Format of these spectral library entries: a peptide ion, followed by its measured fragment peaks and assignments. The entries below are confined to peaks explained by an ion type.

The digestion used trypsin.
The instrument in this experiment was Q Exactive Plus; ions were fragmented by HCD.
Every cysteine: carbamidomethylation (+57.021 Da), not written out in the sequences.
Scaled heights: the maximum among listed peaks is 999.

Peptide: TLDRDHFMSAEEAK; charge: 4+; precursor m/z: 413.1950
120.081 999 imm F
129.102 420 y(1)-H2O+
130.086 349 y(1)-NH3+
147.113 428 y(1)+
173.092 42 internal AE-CO
187.144 263 a(2)+
200.139 53 y(2)-H2O+
201.087 54 internal AE
215.139 27 b(2)+
218.150 296 y(2)+
241.082 43 internal EE-H2O
259.092 25 internal EE
329.182 239 y(3)-H2O+
347.193 79 y(3)+
369.680 208 b(6)++
443.214 176 b(7)++
458.224 110 y(4)-H2O+
476.234 98 y(4)+
524.223 51 internal DRDH
543.245 68 b(9)-H2O++
601.293 61 b(5)+
710.358 73 a(6)+
720.344 43 b(6)-H2O+
738.351 296 b(6)+
Est. probability: 99%

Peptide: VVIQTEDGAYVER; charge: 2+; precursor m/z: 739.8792
102.055 61 imm E
136.075 103 imm Y
158.092 52 y(1)-NH3+
171.149 999 a(2)+
175.119 406 y(1)+
199.144 913 b(2)+
203.101 36 internal TE-CO
212.101 104 internal QT-H2O
213.086 60 internal TE-H2O
230.112 38 internal QT
231.097 43 internal TE
242.150 320 internal IQ
244.092 39 internal DGA
304.161 98 y(2)+
312.227 51 b(3)+
403.227 52 y(3)+
694.350 308 y(6)+
809.377 171 y(7)+
938.413 135 y(8)+
1039.474 271 y(9)+
1150.499 38 y(10)-NH3+
1151.504 51 y(10)-NH3+ isotope
Est. probability: 99%

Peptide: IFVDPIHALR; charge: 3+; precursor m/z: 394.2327
86.097 999 imm L/I
110.072 149 imm H
120.081 735 imm F
175.119 104 y(1)+
183.149 122 internal PI-CO
187.107 22 internal VD-CO
209.103 22 internal HA
211.144 18 internal PI
215.103 12 internal VD
219.149 121 internal FV-CO
233.164 112 a(2)+
247.143 38 internal FV
248.653 55 y(4)++
251.149 13 internal IH
261.160 11 b(2)+
288.203 19 y(2)+
353.720 38 y(6)++
359.241 52 y(3)+
479.269 12 y(4)-NH3+
496.299 120 y(4)+
609.379 11 y(5)+
706.435 129 y(6)+
821.460 35 y(7)+
Est. probability: 99%